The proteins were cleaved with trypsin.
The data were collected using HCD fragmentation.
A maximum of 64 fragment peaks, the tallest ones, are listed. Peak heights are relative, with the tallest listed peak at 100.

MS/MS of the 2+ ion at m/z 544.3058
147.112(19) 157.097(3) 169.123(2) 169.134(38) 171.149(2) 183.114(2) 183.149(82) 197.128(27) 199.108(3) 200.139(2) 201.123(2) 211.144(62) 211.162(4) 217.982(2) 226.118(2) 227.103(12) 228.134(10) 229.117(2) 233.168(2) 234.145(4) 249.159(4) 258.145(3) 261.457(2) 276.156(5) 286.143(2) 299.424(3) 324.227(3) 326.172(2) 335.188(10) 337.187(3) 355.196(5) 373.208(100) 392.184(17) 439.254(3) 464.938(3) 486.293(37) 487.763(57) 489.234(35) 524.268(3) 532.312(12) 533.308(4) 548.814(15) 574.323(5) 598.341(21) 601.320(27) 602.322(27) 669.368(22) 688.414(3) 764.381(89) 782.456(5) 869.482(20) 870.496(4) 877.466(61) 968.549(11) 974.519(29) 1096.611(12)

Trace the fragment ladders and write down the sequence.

The precursor ion at m/z 544.3058 carries charge 2+, so its neutral mass is 1086.597 Da.

Reading from the C-terminal end, the y series starts at water plus a proton (19.018):
y1 147.112: +128.094 = K
y2 276.156: +129.044 = E
y3 373.208: +97.052 = P
y4 486.293: +113.085 = L/I
y5 601.320: +115.027 = D
y6 764.381: +163.061 = Y
y7 877.466: +113.085 = L/I
y8 974.519: +97.053 = P
Intact peptide (MH+) less the final y ion: 113.09 = L/I

For the b series, read from the N-terminus and start from a proton (1.007):
b2 211.144: +210.137 = tentatively L/I + P, order unknown
b3 324.227: +113.083 = L/I
b5 602.322: +278.095 = tentatively D + Y, or F + M, or M + M(+15.99), order unknown

It matches LPLYDLPEK, which is 1086.596 Da by calculation. Caveat: nothing in these steps tells L from I.

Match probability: 0.99
Identified fragments: 147.11 y1+, 276.16 y2+, 373.21 y3+, 486.29 y4+, 601.32 y5+, 764.38 y6+, 877.47 y7+, 974.52 y8+, 487.76 y8++, 211.14 b2+, 324.23 b3+, 602.32 b5+, 258.15 y2-H2O+, 355.20 y3-H2O+, 183.15 a2+, 574.32 a5+, 199.11 int PE-CO, 201.12 int DL-CO, 227.10 int PE, 229.12 int DL, 326.17 int DLP, 392.18 int LYD, 489.23 int PLYD
Likely also present: AGLPVVGAVSIHGGLASK (3+), giving 234.15 y2+, 532.31 y6+, 669.37 y7+, 782.46 y8+, 869.48 y9+, 968.55 y10+, 1096.61 y12+